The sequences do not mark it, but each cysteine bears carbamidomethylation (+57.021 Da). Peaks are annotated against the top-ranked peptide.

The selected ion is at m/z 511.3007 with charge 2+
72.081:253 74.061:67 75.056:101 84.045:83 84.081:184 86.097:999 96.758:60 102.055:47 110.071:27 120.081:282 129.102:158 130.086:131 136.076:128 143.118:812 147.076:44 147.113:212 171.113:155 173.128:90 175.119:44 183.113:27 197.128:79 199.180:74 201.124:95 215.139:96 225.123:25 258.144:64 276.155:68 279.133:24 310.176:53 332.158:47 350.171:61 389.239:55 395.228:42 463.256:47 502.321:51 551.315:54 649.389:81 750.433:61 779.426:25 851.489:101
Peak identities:
  147.113 y_1
  276.155 y_2
  389.239 y_3
  502.321 y_4
  649.389 y_5
  750.433 y_6
  851.489 y_7
  171.113 b_2
  129.102 y_1-H2O
  130.086 y_1-NH3
  258.144 y_2-H2O
  143.118 a_2
  197.128 int(IT-H2O)
  215.139 int(IT)
  332.158 int(TTF-H2O)
  350.171 int(TTF)
  463.256 int(ITTF)
  74.061 Imm-T
  84.045 Imm-E-H2O
  84.081 Imm-K-NH3
  86.097 Imm-L/I
  102.055 Imm-E
  120.081 Imm-F
Rank 1: GITTFLIEK (99%)
Calculated monoisotopic mass: 1020.5855 Da
Bonds covered: 7 of 8
Measured neutral mass: 1020.587 Da
Stretches of unproven order: G1-I2

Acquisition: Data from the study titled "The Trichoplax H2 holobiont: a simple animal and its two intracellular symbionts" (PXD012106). Sample organism: Trichoplax sp. H2. Digestion: trypsin. The measurements used Q Exactive as the mass spectrometer and HCD for fragmentation.